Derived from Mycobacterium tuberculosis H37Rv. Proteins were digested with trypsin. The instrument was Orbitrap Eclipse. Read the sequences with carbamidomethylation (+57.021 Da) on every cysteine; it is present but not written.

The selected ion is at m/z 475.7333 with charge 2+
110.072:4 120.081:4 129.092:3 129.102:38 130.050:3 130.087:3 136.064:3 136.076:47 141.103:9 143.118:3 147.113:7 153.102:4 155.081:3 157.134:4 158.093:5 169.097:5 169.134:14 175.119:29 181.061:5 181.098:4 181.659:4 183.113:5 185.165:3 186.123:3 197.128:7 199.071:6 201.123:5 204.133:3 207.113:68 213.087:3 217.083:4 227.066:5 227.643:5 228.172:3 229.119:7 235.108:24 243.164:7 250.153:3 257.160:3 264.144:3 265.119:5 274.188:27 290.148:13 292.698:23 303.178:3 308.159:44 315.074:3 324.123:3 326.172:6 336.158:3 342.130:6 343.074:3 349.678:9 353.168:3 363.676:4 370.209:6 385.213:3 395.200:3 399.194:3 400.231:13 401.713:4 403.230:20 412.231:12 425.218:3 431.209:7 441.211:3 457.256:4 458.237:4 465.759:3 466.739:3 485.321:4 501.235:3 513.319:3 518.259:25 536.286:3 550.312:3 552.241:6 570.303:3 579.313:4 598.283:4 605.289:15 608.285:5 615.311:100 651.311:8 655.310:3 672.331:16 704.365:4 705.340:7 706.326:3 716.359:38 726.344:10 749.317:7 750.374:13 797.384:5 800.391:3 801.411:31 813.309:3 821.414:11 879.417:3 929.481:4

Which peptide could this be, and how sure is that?
AYTPDEVR (prob. 0.99)

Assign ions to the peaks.
136.076 [imm Y] | 158.093 [y1-NH3] | 175.119 [y1] | 201.123 [internal EV-CO] | 207.113 [a2] | 213.087 [internal PD] | 229.119 [internal EV] | 235.108 [b2] | 257.160 [y2-NH3] | 265.119 [internal YT] | 274.188 [y2] | 308.159 [y5 2+] | 336.158 [b3] | 342.130 [internal PDE] | 349.678 [y6-H2O 2+] | 403.230 [y3] | 431.209 [y7-H2O 2+] | 501.235 [y4-NH3] | 518.259 [y4] | 598.283 [y5-NH3] | 615.311 [y5] | 716.359 [y6] | 879.417 [y7]

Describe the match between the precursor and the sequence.
Calc. m/z 475.7325, error +1.6 ppm.